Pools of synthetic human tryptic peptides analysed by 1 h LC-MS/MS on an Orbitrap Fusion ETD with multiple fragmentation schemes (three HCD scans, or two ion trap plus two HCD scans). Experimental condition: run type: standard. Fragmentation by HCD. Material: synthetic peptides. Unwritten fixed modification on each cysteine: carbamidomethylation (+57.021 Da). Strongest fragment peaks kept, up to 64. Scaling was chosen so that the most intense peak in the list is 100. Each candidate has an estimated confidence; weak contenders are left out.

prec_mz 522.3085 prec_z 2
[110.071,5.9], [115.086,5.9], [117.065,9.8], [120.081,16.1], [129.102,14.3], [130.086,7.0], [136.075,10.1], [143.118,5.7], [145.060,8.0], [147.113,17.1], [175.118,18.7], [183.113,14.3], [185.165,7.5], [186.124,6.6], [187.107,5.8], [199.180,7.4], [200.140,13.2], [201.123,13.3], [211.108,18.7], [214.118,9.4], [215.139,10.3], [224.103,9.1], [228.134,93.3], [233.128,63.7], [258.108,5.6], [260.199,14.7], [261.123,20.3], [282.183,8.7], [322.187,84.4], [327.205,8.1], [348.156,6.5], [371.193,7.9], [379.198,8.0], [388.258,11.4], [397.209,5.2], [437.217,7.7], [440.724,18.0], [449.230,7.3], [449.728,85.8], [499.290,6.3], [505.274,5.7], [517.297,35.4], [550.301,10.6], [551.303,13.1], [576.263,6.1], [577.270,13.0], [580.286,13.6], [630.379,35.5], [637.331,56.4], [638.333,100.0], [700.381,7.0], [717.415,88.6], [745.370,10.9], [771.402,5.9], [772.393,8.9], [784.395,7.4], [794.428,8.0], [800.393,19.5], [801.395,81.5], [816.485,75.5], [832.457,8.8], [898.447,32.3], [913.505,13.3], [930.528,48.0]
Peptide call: INVSLEQLK
Confidence in the match: confident, 99%
Chemical formula: C46H82N12O15; Calculated mass: 1042.6023 Da; Error: +0.2 ppm; Cleavages seen: 8 of 8; Residues whose order the peaks leave open: none
Fragment annotation:
- y1-H2O, 129.102
- y1-NH3, 130.086
- y1, 147.113
- a2, 200.140
- b2-NH3, 211.108
- b2, 228.134
- y2, 260.199
- b3, 327.205
- internal-LEQ, 371.193
- y3, 388.258
- b4-NH3, 397.209
- y4-H2O, 499.290
- y4, 517.297
- y5, 630.379
- y6-NH3, 700.381
- y6, 717.415
- y7, 816.485
- y8-NH3, 913.505
- y8, 930.528